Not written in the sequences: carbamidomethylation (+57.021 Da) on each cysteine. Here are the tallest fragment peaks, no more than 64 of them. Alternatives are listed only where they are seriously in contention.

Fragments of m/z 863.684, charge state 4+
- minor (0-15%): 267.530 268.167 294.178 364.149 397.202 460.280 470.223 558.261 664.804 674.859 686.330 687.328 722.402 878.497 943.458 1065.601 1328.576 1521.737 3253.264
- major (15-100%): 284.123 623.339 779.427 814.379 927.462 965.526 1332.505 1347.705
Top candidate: ATFHTGAQIPTLGYGTWQSSPGEVSVGVYEALK
ID confidence: 90%
Competing matches: nothing close
Theoretical neutral mass: 3450.7096 Da
Cleavages seen: 11 of 32
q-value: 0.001
Explained peaks:
927.462: b9
779.427: y7
814.379: b8
965.526: y9
1347.705: y13
623.339: y5
284.123: int(PGE)
364.149: int(YEA)
558.261: b5
460.280: y4
878.497: y8
470.223: int(PGEVS)
722.402: y6
686.330: b7

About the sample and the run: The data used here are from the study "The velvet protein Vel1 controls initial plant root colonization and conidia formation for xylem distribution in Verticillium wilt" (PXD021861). Sample from Verticillium dahliae JR2. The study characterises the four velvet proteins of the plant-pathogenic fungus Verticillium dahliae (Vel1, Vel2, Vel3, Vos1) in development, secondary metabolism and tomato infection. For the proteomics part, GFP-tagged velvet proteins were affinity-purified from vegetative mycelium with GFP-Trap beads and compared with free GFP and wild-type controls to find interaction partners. Proteins were digested with trypsin. The spectra were recorded on Q Exactive HF. These are deconvoluted peaks, so an ion of higher charge, the precursor included, can appear at its 1+ m/z.